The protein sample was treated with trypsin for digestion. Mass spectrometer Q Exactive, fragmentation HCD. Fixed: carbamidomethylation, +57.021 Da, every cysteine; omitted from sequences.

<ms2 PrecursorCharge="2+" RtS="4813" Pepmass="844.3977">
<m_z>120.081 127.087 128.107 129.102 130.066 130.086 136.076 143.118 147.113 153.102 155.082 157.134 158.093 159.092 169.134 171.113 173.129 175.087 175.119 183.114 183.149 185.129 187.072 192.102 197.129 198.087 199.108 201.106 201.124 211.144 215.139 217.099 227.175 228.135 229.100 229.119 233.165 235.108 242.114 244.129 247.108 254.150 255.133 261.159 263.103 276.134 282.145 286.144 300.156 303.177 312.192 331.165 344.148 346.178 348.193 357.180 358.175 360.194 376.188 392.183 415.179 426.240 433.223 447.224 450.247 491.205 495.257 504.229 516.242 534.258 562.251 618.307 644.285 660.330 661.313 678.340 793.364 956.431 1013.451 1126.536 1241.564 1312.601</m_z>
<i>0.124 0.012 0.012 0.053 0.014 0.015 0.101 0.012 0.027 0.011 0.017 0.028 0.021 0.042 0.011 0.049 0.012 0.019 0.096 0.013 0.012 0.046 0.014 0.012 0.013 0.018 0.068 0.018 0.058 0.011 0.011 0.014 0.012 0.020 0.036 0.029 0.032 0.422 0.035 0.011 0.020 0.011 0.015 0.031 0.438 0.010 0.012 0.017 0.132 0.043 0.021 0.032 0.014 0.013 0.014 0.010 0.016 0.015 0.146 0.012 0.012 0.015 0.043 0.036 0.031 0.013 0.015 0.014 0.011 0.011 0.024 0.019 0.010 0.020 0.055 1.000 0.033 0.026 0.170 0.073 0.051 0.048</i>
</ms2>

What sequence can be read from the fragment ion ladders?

With m/z 844.3977 and charge 2+, the precursor has a neutral mass of 1686.781 Da.

y series, read from the C-terminus, beginning at water plus a proton (19.018):
y1 175.119: +156.101 = R
y? 303.177: +128.058 = possibly Q, or A + G
y? 450.247: +147.070 = F
y? 678.340: +228.093 = possibly D + L/I, or E + V, or M + P, or N + N
y? 793.364: +115.024 = D
y? 956.431: +163.067 = Y
y? 1013.451: +57.020 = G
y? 1126.536: +113.085 = L/I
y? 1241.564: +115.028 = D
y? 1312.601: +71.037 = A
Gap from the last y ion to MH+: 375.19 = residues not identified by this step

b ions: N-terminus first, starting mass one proton (1.007):
b2 263.103: +262.096 = possibly D + F, or M + M
b3 376.188: +113.085 = L/I
b4 447.224: +71.036 = A
b5 562.251: +115.027 = D

These singly charged ions give only part of the sequence: [262.096]LADLGYD[228.093]F[128.058]R. Any L could be I.

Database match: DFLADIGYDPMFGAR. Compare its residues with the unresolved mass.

Gap 262.096 -> DF (262.095)
Gap 228.093 -> PM (228.093)
Gap 128.058 -> GA (128.059)
Peptide mass: 1686.771 Da (calculated).

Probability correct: 0.99
Peak annotations:
mz,ion
120.08,imm. F
136.08,imm. Y
143.12,internal-IG-28
157.13,internal-LA-28
158.09,y1-17
171.11,internal-IG
175.12,y1
185.13,internal-LA
187.07,internal-AD
201.11,internal-PM-28
201.12,internal-DI-28
229.10,internal-PM
229.12,internal-DI
233.17,internal-FL-28
235.11,a2
261.16,internal-FL
263.10,b2
276.13,internal-FGA
300.16,internal-LAD
303.18,y3
348.19,a3
357.18,internal-ADIG
358.18,b3-18
376.19,b3
433.22,y4-17
447.22,b4
450.25,y4
504.23,internal-PMFGA
534.26,a5
562.25,b5
661.31,y6-17
678.34,y6
793.36,y7
956.43,y8
1013.45,y9
1126.54,y10
1241.56,y11
1312.60,y12